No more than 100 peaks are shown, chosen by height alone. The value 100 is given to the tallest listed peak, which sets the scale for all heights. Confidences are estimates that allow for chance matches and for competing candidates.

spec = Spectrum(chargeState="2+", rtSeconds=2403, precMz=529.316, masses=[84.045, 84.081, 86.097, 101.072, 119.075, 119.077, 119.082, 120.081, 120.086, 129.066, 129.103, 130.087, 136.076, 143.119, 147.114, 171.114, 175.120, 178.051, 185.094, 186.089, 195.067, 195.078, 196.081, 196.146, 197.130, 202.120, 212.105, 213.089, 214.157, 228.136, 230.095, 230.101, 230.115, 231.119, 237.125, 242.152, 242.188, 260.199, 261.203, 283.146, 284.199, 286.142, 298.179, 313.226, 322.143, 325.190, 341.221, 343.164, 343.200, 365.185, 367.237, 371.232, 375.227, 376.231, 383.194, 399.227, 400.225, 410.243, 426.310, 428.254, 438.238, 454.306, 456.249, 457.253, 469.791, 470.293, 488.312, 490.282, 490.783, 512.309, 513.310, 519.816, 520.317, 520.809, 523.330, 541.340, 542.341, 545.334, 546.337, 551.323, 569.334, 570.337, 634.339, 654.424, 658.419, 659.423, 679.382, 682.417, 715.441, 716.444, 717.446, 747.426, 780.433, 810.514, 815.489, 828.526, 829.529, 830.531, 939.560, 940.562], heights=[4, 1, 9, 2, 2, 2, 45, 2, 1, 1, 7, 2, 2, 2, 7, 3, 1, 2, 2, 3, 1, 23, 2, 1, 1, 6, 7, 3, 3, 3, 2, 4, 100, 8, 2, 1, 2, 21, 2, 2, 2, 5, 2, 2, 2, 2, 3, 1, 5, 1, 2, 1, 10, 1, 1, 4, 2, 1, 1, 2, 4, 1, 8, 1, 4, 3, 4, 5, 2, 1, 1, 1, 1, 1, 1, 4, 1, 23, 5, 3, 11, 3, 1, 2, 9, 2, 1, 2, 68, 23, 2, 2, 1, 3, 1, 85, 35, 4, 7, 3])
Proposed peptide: TQIGLGLDLK
Estimated confidence: high
Mods: none
Explained intensity: 74%
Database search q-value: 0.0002
Specificity: one end was not made by the enzyme
Order taken from the database: T1-Q2
Ions assigned: y1 147.114, y2 260.199, y3 375.227, y4 488.312, y5 545.334, y6 658.419, y7 715.441, y8 828.526, b2 230.115, b3 343.200, b4 400.225, b5 513.310, y1-H2O 129.103, y1-NH3 130.087, y2-H2O 242.188, y8-H2O 810.514, y9-NH3 939.560, y9-H2O(2+) 469.791, b2-H2O 212.105, b2-NH3 213.089, b3-H2O 325.190, b4-NH3 383.194, b8-H2O 780.433, a2 202.120, p-NH3(2+) 520.809, internal-IG-CO 143.119, internal-IG 171.114, internal-QI-CO 214.157, internal-GLG 228.136, internal-QI 242.152, internal-IGL 284.199, internal-GLD 286.142, internal-IGLG 341.221, internal-LGLD 399.227, imm(Q-NH3) 84.045, imm(K-NH3) 84.081, imm(L/I) 86.097, imm(Q) 101.072, b2 isotope 231.119, y2 isotope 261.203, y3 isotope 376.231, y9-H2O(2+) isotope 470.293, y5 isotope 546.337, y6 isotope 659.423, y7 isotope 716.444, y7 2nd isotope 717.446, y8 isotope 829.529, y8 2nd isotope 830.531, y9-NH3 isotope 940.562

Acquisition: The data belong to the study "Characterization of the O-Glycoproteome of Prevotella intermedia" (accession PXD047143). organism=Prevotella intermedia ATCC 25611 = DSM 20706. The sample: strain: ATCC 25611. The digest was prepared with trypsin. The spectra were recorded on Orbitrap Fusion Lumos.